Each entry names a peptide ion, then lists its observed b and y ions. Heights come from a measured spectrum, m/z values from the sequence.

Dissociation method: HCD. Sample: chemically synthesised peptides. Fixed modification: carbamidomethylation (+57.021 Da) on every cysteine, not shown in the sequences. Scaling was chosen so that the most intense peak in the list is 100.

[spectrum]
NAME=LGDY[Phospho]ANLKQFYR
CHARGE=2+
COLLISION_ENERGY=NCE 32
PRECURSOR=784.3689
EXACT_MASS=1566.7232
#mz,I(rel) %,ion
171.113,7,b2
175.119,32,y1
286.140,24,b3
338.182,31,y2
427.748,2,y6^2+
484.769,5,y7^2+
485.251,62,y3
520.288,8,y8^2+
529.169,28,b4
600.207,17,b5
613.309,97,y4
641.803,41,y9^2+
699.316,36,y10^2+
714.249,24,b6
727.827,90,y11^2+
741.404,100,y5
827.333,19,b7
854.488,48,y6
955.428,6,b8
968.531,69,y7
1039.568,46,y8
1083.487,6,b9
1230.555,4,b10
1282.598,6,y9
1393.619,3,b11
1397.625,3,y10
1454.646,5,y11

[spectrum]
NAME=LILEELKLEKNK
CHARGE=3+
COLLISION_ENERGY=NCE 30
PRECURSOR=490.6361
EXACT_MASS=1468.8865
#mz,I(rel) %,ion
147.113,10,y1
227.175,16,b2
261.156,15,y2
389.251,5,y3
436.782,2,y7^2+
501.303,8,y8^2+
565.824,18,y9^2+
598.345,3,b5
622.366,100,y10^2+
678.909,20,y11^2+
759.472,7,y6
872.556,7,y7
1001.599,11,y8
1130.642,6,y9

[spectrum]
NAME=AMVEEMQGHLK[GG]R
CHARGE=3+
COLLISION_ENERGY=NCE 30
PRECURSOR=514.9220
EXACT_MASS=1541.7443
#mz,I(rel) %,ion
175.119,8,y1
203.085,27,b2
302.153,3,b3
334.204,2,y4^2+
362.714,2,y5^2+
417.257,7,y2
426.744,5,y6^2+
492.264,17,y7^2+
530.341,10,y3
556.785,31,y8^2+
621.306,64,y9^2+
667.400,8,y4
670.841,100,y10^2+
724.421,25,y5
736.361,8,y11^2+
852.480,13,y6
983.520,6,y7
1112.563,5,y8

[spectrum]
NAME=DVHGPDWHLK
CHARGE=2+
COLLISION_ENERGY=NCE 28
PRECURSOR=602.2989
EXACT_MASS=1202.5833
#mz,I(rel) %,ion
147.113,11,y1
215.103,2,b2
260.197,14,y2
352.162,45,b3
397.256,6,y3
409.183,14,b4
472.704,24,b8^2+
495.251,100,y8^2+
529.246,12,b9^2+
544.785,12,y9^2+
583.335,22,y4
621.263,14,b6
795.415,23,y6
807.342,6,b7
852.436,80,y7
944.401,14,b8
989.495,10,y8
1057.485,5,b9

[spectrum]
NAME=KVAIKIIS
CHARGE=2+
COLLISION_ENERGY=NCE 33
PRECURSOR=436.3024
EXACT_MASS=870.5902
#mz,I(rel) %,ion
106.050,15,y1
219.134,69,y2
228.171,31,b2
299.208,15,b3
327.239,46,b6^2+
383.781,23,b7^2+
412.292,92,b4
460.313,46,y4
540.387,100,b5
573.397,8,y5
644.434,46,y6
653.471,85,b6
743.503,15,y7

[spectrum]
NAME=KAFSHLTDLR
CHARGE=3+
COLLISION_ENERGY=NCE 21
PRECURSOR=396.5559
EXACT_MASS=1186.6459
#mz,I(rel) %,ion
175.119,11,y1
200.139,7,b2
286.153,20,b5^2+
288.203,100,y2
309.184,9,y5^2+
342.695,9,b6^2+
377.714,9,y6^2+
403.230,14,y3
421.230,11,y7^2+
450.732,43,b8^2+
494.764,27,y8^2+
504.278,57,y4
530.283,82,y9^2+
571.299,34,b5
617.362,25,y5

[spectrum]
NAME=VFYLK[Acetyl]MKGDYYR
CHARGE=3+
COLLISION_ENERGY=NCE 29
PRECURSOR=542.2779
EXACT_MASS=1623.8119
#mz,I(rel) %,ion
175.119,2,y1
247.144,10,b2
410.207,1,b3
466.718,1,y7^2+
501.246,6,y3
551.771,23,y8^2+
608.313,26,y9^2+
673.294,12,y5
689.845,100,y10^2+
763.379,49,y11^2+
801.389,8,y6
932.429,13,y7
1102.535,7,y8
1215.619,1,y9

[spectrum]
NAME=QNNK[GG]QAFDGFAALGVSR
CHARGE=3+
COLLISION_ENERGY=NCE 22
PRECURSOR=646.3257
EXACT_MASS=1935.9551
#mz,I(rel) %,ion
175.119,3,y1
243.109,5,b2
262.151,10,y2
266.166,3,y5^2+
301.685,2,y6^2+
337.203,3,y7^2+
357.152,4,b3
361.219,11,y3
364.178,2,b5^2+
399.696,10,b6^2+
410.737,5,y8^2+
418.241,100,y4
439.248,1,y9^2+
473.230,14,b7^2+
496.762,2,y10^2+
530.744,24,b8^2+
531.325,60,y5
559.255,14,b9^2+
570.296,8,y11^2+
599.290,3,b4
602.362,94,y6
605.814,2,y12^2+
632.789,24,b10^2+
668.307,28,b11^2+
669.844,2,y13^2+
673.399,97,y7
703.826,27,b12^2+
727.348,5,b5
760.368,16,b13^2+
788.879,3,b14^2+
790.913,3,y14^2+
798.385,10,b6
820.468,20,y8
838.413,2,b15^2+
847.934,7,y15^2+
877.489,38,y9
904.956,3,y16^2+
945.454,5,b7
992.516,37,y10
1060.481,3,b8
1117.502,4,b9
1139.584,9,y11
1210.621,3,y12
1264.571,1,b10

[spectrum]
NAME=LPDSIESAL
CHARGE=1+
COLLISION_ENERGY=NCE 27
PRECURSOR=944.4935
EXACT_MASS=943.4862
#mz,I(rel) %,ion
211.144,5,b2
326.171,12,b3
413.203,56,b4
419.214,5,y4
526.287,48,b5
532.298,4,y5
619.330,4,y6
655.330,100,b6
742.362,45,b7
813.399,87,b8
831.409,32,y8